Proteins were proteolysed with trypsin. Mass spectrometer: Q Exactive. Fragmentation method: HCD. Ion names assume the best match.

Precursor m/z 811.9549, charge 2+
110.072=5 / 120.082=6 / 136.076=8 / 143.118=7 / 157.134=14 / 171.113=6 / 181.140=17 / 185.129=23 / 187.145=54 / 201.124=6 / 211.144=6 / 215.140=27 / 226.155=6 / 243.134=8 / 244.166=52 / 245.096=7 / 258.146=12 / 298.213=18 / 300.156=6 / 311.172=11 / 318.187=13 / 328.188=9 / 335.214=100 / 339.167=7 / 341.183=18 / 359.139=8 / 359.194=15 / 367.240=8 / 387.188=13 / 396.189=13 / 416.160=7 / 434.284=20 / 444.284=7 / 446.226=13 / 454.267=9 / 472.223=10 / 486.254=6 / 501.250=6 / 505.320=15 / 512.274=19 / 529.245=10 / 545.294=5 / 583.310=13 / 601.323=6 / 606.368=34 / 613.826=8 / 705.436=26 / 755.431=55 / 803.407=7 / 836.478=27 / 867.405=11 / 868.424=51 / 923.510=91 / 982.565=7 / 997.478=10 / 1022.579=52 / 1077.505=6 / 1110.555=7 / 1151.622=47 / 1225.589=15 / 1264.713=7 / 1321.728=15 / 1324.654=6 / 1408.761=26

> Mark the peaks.
181.14 (y1), 335.21 (y3), 434.28 (y4), 505.32 (y5), 606.37 (y6), 705.44 (y7), 836.48 (y8), 923.51 (y9), 1022.58 (y10), 1151.62 (y11), 1264.71 (y12), 1321.73 (y13), 1408.76 (y14), 215.14 (b2), 359.19 (b4), 601.32 (b6), 318.19 (y3-NH3), 341.18 (b4-H2O), 454.27 (b5-H2O), 583.31 (b6-H2O), 187.15 (a2), 143.12 (internal-GL-CO), 171.11 (internal-GL), 201.12 (internal-LS), 243.13 (internal-LE), 258.15 (internal-LSG), 300.16 (internal-GLE), 387.19 (internal-SGLE)

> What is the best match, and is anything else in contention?
TLSGLEVSMVTAVPGR[Label:13C(6)]
P(correct): 90%